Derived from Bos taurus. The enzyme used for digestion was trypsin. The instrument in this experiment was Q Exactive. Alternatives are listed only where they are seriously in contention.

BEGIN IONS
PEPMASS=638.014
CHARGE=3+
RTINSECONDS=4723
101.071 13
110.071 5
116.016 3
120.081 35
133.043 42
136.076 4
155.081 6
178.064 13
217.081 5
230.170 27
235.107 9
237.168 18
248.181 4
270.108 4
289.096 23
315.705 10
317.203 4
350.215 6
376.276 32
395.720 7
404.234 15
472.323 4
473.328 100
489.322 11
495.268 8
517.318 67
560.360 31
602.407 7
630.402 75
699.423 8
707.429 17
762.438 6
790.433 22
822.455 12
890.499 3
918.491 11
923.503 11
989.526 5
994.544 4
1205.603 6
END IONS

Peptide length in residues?
13 residues long.

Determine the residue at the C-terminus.
Lysine, i.e. K.

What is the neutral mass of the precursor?
1911.020 Da, where the mass equals 3 times (m/z − 1.00728).

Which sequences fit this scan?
{"[TMT6plex]-SSLIC[Carbamidomethyl]QATDFSPK[TMT6plex]": 0.99}

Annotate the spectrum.
101.071: imm Q, 120.081: imm F, 133.043: imm C(cam), 217.081: internal TD, 230.170: whole tag, 235.107: internal FS, 237.168: y2++, 289.096: internal C[Carbamidomethyl]Q, 317.203: b1, 376.276: y1, 404.234: b2, 473.328: y2, 489.322: a3, 517.318: b3, 560.360: y3, 602.407: a4, 630.402: b4, 707.429: y4, 762.438: a5, 790.433: b5, 822.455: y5, 890.499: a6, 918.491: b6, 923.503: y6, 989.526: b7, 994.544: y7, 1205.603: b9

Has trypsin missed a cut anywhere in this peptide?
Missed sites: 0.

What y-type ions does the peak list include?
y1, y2, y3, y4, y5, y6 and y7.

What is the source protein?
Ig-like domain-containing protein (G5E5T5), residues 188 to 200 (not unique: other genes encoding it, 3).

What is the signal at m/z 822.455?
The peak at m/z 822.455 is y5: the last 5 residues (DFSPK), charge 1+.